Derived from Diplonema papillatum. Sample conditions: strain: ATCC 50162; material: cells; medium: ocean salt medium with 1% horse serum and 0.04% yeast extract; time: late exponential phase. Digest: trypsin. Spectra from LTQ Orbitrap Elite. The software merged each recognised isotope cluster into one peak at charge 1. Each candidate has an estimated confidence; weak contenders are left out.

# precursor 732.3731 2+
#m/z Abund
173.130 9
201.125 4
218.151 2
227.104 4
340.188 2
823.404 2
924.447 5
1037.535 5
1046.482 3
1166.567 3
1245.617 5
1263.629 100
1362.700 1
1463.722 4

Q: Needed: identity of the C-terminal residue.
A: Lysine (K)

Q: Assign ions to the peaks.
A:
218.151,y2 +AK
823.404,y7
924.447,y8 +T
1037.535,y9 +L
1166.567,y10 +E
1263.629,y11 +P
1362.700,y12 +V
201.125,b2 +TV
1245.617,y11-18
173.130,a2
227.104,int(PE)
340.188,int(PEL)

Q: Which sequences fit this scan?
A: TVPELTQQSFDAK
Probability: 99%

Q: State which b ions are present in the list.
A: b2.

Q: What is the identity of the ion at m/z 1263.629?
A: That's y11 at m/z 1263.629, in other words the last 11 residues (PELTQQSFDAK), charge 1+.

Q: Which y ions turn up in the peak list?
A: y2, y7, y8, y9, y10, y11 and y12.